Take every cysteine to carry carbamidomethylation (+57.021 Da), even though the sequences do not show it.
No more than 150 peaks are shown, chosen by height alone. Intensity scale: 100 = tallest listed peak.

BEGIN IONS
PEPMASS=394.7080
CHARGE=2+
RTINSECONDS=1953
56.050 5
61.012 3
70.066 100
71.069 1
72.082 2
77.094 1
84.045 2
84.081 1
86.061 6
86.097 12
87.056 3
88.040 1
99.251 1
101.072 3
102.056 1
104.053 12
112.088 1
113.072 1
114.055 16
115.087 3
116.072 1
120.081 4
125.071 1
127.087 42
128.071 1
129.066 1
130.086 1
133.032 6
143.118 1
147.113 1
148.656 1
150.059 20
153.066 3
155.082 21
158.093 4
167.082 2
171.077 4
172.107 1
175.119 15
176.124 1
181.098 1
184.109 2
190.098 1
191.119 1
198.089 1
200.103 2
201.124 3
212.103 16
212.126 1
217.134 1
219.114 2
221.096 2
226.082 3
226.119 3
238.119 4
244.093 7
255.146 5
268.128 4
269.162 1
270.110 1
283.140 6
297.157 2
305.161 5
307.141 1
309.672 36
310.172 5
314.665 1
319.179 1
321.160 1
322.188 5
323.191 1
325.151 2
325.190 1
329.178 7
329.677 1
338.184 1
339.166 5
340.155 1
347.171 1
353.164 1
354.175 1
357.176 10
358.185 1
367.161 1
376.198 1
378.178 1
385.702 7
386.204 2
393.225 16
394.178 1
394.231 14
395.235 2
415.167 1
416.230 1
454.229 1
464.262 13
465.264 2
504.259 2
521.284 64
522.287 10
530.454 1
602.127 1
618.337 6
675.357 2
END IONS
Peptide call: [Acetyl]-AGPGAAFR
Probability: 99%
Modified residues: acetylation on the N-terminus
Elemental formula: C35H53N11O10
Precursor mass error: +4.8 ppm
Explained intensity: 71%
From protein: Transmembrane protein 256 (TMEM256, A0ABI7Y5J5)
Location: 2-9
Species: Felis catus
Measured neutral mass: 787.401 Da
Stretches of unproven order: none
Fragment matches:
  175.119 y1
  322.188 y2
  464.262 y4
  521.284 y5
  618.337 y6
  309.672 y6^2
  675.357 y7
  338.184 y7^2
  114.055 b1
  171.077 b2
  268.128 b3
  325.151 b4
  158.093 y1-NH3
  305.161 y2-NH3
  376.198 y3-NH3
  504.259 y5-NH3
  153.066 b2-H2O
  307.141 b4-H2O
  378.178 b5-H2O
  86.061 a1
  297.157 a4
  385.702 precursor-H2O^2
  101.072 internal GA-CO
  127.087 internal GP-CO
  129.066 internal GA
  155.082 internal GP
  191.119 internal AF-CO
  200.103 internal GAA
  212.103 internal GPG
  219.114 internal AF
  226.119 internal PGA
  283.140 internal GPGA
  347.171 internal GAAF
  70.066 P immonium
  112.088 R-NH3 immonium
  120.081 F immonium
  71.069 P immonium 13C
  176.124 y1 13C
  310.172 y6^2 13C
  323.191 y2 13C
  386.204 precursor-H2O^2 13C
  465.264 y4 13C
  522.287 y5 13C

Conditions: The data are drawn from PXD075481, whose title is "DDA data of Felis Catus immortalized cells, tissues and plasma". The sample was prepared from Felis catus. Resource study building a PeptideAtlas of the domestic cat proteome from immortalized feline cell lines, several tissues and serum using DDA proteomics. Tissues come from a single healthy cat, acquired as technical replicate runs; the aim is identification coverage, not comparison between groups. Sample details: material: brain tissue; health: healthy. Protease: trypsin. Tandem mass spectra were obtained on Q Exactive HF by means of HCD fragmentation.